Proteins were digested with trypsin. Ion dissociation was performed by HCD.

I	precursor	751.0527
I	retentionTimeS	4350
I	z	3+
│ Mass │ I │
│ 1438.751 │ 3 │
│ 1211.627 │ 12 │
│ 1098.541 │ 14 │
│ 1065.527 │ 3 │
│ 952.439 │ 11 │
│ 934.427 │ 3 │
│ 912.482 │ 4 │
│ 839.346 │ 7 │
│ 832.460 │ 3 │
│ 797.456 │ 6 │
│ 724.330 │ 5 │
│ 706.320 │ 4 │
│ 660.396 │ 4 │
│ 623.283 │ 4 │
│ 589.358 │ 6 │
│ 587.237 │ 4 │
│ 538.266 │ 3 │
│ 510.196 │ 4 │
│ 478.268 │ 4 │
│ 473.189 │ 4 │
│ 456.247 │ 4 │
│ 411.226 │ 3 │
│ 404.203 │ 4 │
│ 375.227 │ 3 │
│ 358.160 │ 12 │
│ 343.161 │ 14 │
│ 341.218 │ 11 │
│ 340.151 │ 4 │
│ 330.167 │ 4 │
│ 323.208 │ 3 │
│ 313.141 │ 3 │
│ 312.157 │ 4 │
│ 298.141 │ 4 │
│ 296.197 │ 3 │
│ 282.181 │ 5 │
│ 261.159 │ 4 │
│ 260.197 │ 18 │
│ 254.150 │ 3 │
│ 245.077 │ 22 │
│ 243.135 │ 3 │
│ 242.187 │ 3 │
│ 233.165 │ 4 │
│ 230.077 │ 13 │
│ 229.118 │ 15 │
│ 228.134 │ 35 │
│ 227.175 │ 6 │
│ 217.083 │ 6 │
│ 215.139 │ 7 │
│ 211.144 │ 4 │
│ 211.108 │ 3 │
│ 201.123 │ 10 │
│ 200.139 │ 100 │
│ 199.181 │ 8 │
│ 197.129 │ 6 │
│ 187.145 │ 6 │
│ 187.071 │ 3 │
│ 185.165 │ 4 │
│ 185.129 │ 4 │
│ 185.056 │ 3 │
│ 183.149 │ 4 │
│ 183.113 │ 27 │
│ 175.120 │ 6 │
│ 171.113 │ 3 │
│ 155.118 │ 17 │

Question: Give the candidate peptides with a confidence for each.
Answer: NLIDELDNILGEDHATLDLK - 0.99

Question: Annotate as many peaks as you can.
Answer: y2 +LK (260.197), y3 +D (375.227), y5 +TL (589.358), y6 +A (660.396), y7 +H (797.456), y8 +D (912.482), y10 +GE (1098.541), y11 +L (1211.627), y13 +NI (1438.751), b2 +NL (228.134), b3 +I (341.218), b4 +D (456.247), y2-H2O (242.187), b2-NH3 (211.108), b3-H2O (323.208), a2 (200.139), internal-LG (171.113), internal-GE (187.071), internal-TL-CO (187.145), internal-TL-H2O (197.129), internal-LI-CO (199.181), internal-ID-CO (201.123), internal-TL (215.139), internal-DE-CO (217.083), internal-LI (227.175), internal-ID (229.118), internal-DN (230.077), internal-EL (243.135), internal-DE (245.077), internal-TLD-H2O (312.157), internal-TLD (330.167), internal-IDE-H2O (340.151), internal-LDN (343.161), internal-IDE (358.160), internal-DELD (473.189)

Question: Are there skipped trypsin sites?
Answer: Zero missed sites.

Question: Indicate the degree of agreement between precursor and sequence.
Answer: The mass error is -0.7 ppm, as the calculated m/z is 751.0533.

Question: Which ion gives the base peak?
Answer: The annotation at m/z 200.139 is a2, which stands for the first 2 residues (NL), charge 1+, minus CO.